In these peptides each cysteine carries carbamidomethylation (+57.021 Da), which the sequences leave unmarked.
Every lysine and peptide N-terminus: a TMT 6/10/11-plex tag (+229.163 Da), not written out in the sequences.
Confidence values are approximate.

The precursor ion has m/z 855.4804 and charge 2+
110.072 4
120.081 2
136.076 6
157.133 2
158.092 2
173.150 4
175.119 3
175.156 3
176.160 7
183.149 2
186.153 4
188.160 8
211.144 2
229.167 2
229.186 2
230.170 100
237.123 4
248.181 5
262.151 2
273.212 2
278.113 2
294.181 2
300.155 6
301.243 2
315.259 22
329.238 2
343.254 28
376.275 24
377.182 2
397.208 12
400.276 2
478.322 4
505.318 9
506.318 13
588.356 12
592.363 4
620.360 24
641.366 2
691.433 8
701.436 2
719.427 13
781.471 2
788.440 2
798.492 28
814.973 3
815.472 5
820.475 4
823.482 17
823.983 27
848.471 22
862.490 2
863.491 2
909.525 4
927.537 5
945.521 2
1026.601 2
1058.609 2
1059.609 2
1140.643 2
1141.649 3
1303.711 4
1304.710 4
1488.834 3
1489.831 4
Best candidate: IYNVEPLM[Oxidation]EK, 99%
Mods: oxidation on M8 | Molecular formula: C72[13C]8H130N14[15N]2O22S | Calculated mass: 1708.9475 Da | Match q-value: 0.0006 | Neutral mass: 1708.946 Da | Residues whose order the peaks leave open: none
Annotation: 376.275 -> y1 | 505.318 -> y2 | 862.490 -> y5 | 343.254 -> b1 | 506.318 -> b2 | 620.360 -> b3 | 719.427 -> b4 | 848.471 -> b5 | 945.521 -> b6 | 1058.609 -> b7 | 588.356 -> y3-CH4SO | 701.436 -> y4-CH4SO | 798.492 -> y5-CH4SO | 927.537 -> y6-CH4SO | 1026.601 -> y7-CH4SO | 1140.643 -> y8-CH4SO | 1303.711 -> y9-CH4SO | 1141.649 -> b8-CH4SO | 315.259 -> a1 | 478.322 -> a2 | 592.363 -> a3 | 691.433 -> a4 | 820.475 -> a5 | 823.482 -> precursor-CH4SO++ | 377.182 -> int. YNV | 136.076 -> Y immonium | 230.170 -> intact tag | 823.983 -> precursor-CH4SO++ isotope | 863.491 -> y5 isotope | 1059.609 -> b7 isotope | 1304.710 -> y9-CH4SO isotope

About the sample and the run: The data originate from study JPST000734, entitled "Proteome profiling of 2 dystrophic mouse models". The sample material stems from Mus musculus. The protein sample was treated with trypsin for digestion. The instrument in this experiment was Q Exactive; ions were fragmented by HCD.